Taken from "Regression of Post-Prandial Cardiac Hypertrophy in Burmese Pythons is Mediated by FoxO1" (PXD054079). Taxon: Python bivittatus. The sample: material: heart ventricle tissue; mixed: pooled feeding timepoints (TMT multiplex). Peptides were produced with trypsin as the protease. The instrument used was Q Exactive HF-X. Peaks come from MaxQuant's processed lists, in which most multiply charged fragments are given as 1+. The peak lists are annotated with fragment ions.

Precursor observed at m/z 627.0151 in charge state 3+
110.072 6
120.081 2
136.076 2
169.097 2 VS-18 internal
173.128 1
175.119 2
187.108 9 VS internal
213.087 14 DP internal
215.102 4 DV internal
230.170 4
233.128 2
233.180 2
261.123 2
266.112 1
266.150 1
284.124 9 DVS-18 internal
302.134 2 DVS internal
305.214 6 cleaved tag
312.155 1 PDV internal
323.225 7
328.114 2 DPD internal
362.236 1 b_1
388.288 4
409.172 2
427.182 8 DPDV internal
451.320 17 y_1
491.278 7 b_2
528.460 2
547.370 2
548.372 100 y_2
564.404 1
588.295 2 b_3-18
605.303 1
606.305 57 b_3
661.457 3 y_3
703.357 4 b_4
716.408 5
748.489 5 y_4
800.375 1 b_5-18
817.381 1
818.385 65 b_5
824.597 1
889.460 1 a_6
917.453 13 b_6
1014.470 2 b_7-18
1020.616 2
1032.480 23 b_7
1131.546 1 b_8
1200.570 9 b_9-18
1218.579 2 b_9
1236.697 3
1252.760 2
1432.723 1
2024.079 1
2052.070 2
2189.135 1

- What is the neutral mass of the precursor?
  From (m/z − 1.00728) × 3 we get 1878.023 Da.

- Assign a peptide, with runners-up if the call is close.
  1. [TMTpro]-GEDPDVDVSLPK[TMTpro]: high, 99%

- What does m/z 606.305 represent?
  Peak m/z 606.305 -> b_3: the first 3 residues (GED), charge 1+.

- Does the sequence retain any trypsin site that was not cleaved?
  No missed sites.